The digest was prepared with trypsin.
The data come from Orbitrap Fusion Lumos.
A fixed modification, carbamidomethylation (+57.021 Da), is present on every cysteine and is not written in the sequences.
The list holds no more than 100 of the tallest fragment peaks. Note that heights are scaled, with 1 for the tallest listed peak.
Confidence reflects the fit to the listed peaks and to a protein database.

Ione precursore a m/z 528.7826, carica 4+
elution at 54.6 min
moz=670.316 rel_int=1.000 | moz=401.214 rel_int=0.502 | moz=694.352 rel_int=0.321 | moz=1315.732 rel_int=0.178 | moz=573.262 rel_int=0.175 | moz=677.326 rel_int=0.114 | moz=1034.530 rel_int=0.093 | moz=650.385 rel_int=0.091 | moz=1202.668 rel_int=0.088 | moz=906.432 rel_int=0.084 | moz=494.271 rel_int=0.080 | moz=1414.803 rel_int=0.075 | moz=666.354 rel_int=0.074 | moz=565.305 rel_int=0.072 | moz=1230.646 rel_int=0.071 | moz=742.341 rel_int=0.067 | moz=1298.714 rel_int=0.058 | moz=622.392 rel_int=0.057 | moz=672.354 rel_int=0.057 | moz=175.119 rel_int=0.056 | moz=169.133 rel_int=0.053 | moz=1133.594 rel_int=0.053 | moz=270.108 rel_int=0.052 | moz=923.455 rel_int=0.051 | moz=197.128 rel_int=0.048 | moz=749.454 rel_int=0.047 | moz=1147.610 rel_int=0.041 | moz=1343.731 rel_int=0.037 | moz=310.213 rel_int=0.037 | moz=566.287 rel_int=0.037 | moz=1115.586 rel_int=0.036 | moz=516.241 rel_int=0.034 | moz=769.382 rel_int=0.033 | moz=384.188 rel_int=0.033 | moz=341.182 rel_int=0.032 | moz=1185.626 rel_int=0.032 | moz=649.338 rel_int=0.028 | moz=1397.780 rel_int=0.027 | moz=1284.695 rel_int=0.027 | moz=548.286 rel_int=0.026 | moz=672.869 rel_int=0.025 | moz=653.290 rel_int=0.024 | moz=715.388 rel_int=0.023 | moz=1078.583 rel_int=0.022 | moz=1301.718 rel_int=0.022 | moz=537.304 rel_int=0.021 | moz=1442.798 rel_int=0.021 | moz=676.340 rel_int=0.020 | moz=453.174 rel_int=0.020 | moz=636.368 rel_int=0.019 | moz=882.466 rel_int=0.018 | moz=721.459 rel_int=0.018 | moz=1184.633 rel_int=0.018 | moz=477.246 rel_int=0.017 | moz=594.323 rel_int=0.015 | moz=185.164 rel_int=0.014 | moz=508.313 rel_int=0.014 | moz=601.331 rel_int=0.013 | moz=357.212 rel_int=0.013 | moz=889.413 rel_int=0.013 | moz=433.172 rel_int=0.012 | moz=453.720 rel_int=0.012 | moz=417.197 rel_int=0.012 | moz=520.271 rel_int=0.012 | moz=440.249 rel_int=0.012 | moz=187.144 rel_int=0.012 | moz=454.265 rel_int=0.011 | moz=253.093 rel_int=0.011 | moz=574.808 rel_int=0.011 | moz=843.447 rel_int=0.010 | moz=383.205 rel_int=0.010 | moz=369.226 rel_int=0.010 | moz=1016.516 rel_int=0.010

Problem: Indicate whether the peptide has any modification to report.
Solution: None.

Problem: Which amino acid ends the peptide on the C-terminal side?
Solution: R = arginine.

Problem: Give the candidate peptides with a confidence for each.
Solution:
1. KLDHAEPDKPVLVPGDPER (secure, 99%)

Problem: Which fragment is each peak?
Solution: 169.13 -> int. PV-28; 175.12 -> y1; 197.13 -> int. PV; 253.09 -> int. DH; 270.11 -> int. PGD; 310.21 -> int. PVL; 341.18 -> int. PDK; 357.21 -> b3; 383.21 -> y3-18; 384.19 -> y3-17; 401.21 -> y3; 440.25 -> int. DKPV; 453.17 -> int. DHAE; 453.72 -> b8(2+); 477.25 -> b4-17; 494.27 -> b4; 516.24 -> y4; 537.30 -> int. PDKPV; 548.29 -> b5-17; 565.31 -> b5; 566.29 -> b10(2+); 573.26 -> y5; 650.39 -> int. PDKPVL; 653.29 -> y6-17; 666.35 -> a6; 670.32 -> y6; 676.34 -> b6-18; 677.33 -> b6-17; 694.35 -> b6; 769.38 -> y7; 882.47 -> y8; 889.41 -> b8-17; 906.43 -> b8; 1016.52 -> b9-18; 1034.53 -> b9; 1078.58 -> y10; 1230.65 -> b11; 1315.73 -> a12; 1343.73 -> b12; 1414.80 -> a13; 1442.80 -> b13

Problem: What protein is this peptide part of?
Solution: Malate dehydrogenase (g.23219, A0A1B6G9E7, Cuerna arida), residues 78 to 96.

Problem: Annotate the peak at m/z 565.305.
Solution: m/z 565.305 is labelled b5, which refers to the first 5 residues (KLDHA), charge 1+.

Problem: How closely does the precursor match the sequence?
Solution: We calculate m/z 528.7826, so the error is +0.1 ppm.

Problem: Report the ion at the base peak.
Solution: The peak at m/z 670.316 is y6: the last 6 residues (PGDPER), charge 1+.